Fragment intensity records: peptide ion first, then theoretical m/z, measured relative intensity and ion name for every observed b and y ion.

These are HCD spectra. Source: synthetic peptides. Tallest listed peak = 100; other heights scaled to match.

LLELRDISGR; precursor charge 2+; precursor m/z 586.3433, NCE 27
175.119 12 y1
227.175 17 b2
232.140 3 y2
313.205 2 b5²⁺
319.172 7 y3
352.196 2 y6²⁺
356.218 6 b3
408.738 100 y7²⁺
432.257 63 y4
473.259 5 y8²⁺
529.801 5 y9²⁺
547.283 10 y5
625.403 6 b5
740.430 62 b6
853.514 6 b7
940.546 5 b8
997.568 9 b9

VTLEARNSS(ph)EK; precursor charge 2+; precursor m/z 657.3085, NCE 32
147.113 58 y1
201.123 100 b2
276.155 18 y2
443.154 5 y3
443.250 12 b4
557.250 8 y9²⁺
607.774 6 y10²⁺
670.388 22 b6
784.431 59 b7
1000.410 10 y8
1113.494 13 y9

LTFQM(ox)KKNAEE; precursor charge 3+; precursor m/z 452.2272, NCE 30
148.060 47 y1
215.139 23 b2
277.103 3 y2
359.690 5 y6²⁺
433.208 3 y7²⁺
497.237 19 y8²⁺
570.771 67 y9²⁺
590.278 17 y5
604.311 3 b10²⁺
621.295 100 y10²⁺
718.373 21 y6
765.396 3 b6
865.408 10 y7
993.467 5 y8

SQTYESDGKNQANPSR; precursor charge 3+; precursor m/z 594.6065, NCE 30
175.119 9 y1
216.098 93 b2
237.127 39 y4²⁺
262.151 6 y2
317.146 17 b3
359.204 100 y3
457.744 6 y8²⁺
473.247 37 y4
486.254 11 y9²⁺
543.768 7 y10²⁺
544.284 50 y5
587.284 26 y11²⁺
651.805 23 y12²⁺
672.342 54 y6
733.337 29 y13²⁺
783.861 44 y14²⁺
971.502 21 y9
1086.529 9 y10
1173.561 18 y11
1302.603 9 y12

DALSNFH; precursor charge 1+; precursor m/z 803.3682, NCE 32
156.077 100 y1
187.071 15 b2
300.155 35 b3
303.145 58 y2
387.187 12 b4
417.188 21 y3
501.230 8 b5
504.220 39 y4
617.304 13 y5
648.299 23 b6
688.341 10 y6